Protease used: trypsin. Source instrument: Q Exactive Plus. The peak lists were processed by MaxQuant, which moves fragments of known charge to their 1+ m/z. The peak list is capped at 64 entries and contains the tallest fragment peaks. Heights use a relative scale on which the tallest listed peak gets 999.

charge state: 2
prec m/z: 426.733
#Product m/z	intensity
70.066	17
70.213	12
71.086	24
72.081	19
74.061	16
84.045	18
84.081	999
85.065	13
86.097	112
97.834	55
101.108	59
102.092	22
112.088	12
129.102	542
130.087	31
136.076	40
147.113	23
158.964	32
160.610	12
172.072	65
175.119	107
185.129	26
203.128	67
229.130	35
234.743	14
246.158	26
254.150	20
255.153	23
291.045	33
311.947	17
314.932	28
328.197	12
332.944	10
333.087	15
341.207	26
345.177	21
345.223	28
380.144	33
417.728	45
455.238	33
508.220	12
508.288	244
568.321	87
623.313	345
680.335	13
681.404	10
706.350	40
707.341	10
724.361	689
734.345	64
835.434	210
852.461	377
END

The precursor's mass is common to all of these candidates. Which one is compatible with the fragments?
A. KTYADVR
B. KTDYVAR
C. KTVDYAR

The answer is B.

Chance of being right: 99%
Marked peaks: 84.081 -> immonium K-NH3; 724.361 -> y6; 852.461 -> prec; 623.313 -> y5; 508.288 -> y4; 175.119 -> y1; 101.108 -> a1; 417.728 -> prec-H2O++; 136.076 -> immonium Y; 706.350 -> y6-H2O; 229.130 -> y2-NH3; 380.144 -> int TDY; 345.223 -> y3; 246.158 -> y2; 345.177 -> b3; 72.081 -> immonium V; 74.061 -> immonium T; 328.197 -> y3-NH3; 112.088 -> immonium R-NH3; 707.341 -> y6-NH3